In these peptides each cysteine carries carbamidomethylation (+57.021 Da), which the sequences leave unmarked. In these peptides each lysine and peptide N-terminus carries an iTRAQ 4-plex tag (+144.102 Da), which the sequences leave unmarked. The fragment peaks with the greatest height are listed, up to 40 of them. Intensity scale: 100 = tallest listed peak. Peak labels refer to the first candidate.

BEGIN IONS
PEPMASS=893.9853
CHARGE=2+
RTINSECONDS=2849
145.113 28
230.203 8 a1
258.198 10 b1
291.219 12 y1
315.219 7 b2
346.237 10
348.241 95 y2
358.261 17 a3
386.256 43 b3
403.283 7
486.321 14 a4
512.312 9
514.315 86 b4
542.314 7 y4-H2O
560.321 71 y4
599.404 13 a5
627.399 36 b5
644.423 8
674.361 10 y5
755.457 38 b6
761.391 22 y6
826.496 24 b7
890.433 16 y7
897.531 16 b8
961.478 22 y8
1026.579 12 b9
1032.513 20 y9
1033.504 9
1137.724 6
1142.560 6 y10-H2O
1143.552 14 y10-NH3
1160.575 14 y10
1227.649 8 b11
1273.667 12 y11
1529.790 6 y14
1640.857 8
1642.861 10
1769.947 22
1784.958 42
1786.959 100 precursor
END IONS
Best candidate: LGAQLQAAESNPDGK (prob. 90%)
Modifications: only the fixed ones; Elemental formula: C70[13C]6H127N21[15N]2O26; Mass error: +5.4 ppm; Intensity explained: 83%; Cleavages seen: 13 of 14; Order not shown by the fragments: P12-D13

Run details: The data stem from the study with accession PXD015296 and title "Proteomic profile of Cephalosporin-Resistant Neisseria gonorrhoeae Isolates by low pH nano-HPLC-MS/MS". The sample originates from Neisseria gonorrhoeae. Sample conditions: material: cells; medium: GC agar; time: 20 h growth; extract: whole-cell lysate, tryptic peptides; itraq channels: reference strain ATCC 49226 (114) and three cephalosporin-resistant clinical isolates (115, 116, 117). Enzyme used for proteolysis: trypsin. For these measurements the instrument was Q Exactive.